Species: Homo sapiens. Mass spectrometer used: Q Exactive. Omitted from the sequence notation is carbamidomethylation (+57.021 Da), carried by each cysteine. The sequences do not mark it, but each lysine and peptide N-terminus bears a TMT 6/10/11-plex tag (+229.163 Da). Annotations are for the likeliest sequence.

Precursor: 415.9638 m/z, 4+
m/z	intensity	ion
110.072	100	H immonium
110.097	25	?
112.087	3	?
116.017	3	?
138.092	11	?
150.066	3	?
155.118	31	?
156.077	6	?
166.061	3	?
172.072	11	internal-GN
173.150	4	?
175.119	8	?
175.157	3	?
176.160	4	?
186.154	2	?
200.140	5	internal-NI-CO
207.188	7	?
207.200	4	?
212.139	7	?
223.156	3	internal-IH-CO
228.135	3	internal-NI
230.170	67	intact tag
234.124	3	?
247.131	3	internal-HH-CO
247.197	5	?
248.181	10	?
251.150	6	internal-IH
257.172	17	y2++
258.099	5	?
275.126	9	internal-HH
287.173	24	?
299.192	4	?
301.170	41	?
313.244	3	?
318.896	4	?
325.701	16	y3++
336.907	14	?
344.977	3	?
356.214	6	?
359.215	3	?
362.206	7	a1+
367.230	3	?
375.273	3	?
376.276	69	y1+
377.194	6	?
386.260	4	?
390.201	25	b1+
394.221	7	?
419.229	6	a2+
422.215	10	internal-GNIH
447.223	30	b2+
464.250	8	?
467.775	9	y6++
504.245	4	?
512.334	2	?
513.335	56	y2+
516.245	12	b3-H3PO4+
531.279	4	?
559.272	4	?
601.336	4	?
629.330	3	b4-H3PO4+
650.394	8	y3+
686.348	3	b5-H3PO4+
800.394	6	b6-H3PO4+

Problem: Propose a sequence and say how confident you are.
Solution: CGS(ph)LGNIHHK - confident, 99%

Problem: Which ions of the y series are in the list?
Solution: y1, y2, y3 and y6.

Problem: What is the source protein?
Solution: Microtubule-associated protein tau (MAPT, P10636), residues 639 to 648.

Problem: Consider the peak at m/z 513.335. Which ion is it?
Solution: At m/z 513.335: y2+, corresponding to the last 2 residues (HK), charge 1+.

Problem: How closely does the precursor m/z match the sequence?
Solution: Taking 415.9653 as the calculated m/z, the error equals -3.7 ppm.